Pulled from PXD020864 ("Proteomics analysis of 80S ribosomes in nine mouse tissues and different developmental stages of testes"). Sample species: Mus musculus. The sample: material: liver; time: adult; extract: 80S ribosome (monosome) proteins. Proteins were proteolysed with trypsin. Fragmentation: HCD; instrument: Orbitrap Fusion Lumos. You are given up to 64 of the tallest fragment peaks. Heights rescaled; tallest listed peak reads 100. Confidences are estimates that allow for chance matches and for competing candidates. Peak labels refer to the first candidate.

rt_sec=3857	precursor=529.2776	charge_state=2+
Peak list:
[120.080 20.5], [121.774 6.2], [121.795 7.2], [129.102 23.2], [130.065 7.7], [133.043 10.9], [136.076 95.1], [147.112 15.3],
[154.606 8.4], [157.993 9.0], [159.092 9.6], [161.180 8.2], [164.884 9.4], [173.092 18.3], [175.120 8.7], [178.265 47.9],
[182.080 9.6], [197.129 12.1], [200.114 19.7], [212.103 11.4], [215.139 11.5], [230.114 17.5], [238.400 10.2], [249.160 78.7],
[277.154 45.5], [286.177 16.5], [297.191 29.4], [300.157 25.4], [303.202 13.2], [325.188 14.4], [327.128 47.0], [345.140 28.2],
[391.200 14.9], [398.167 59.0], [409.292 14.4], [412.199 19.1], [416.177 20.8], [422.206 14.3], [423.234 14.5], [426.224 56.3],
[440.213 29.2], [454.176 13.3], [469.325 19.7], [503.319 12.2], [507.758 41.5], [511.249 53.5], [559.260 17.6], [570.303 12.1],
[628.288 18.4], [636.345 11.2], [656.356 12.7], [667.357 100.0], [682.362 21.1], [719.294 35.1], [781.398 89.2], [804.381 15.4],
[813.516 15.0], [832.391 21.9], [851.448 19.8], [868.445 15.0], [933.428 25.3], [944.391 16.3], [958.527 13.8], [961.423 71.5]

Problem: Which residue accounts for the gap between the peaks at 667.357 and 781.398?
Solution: gap=114.041; residue=asparagine (N); residue mass=114.043

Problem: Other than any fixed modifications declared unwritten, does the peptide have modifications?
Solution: No.

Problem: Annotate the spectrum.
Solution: y1 at 175.120; y3 at 423.234; y4 at 570.303; y5 at 667.357; y6 at 781.398; b2 at 277.154; b3 at 391.200; a2 at 249.160; internal LNP at 325.188; Imm-F at 120.080; Imm-Y at 136.076

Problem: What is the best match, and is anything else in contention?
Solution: YLNPFFTR (high)

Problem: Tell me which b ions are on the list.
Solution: b2 and b3.

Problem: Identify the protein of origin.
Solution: Sodium/hydrogen exchanger 8 (Slc9a8, Q8R4D1), residues 529 to 536.

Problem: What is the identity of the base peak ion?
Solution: The ion y5 gives the peak at m/z 667.357; it corresponds to the last 5 residues (PFFTR), charge 1+.

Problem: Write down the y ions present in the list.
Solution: y1, y3, y4, y5 and y6.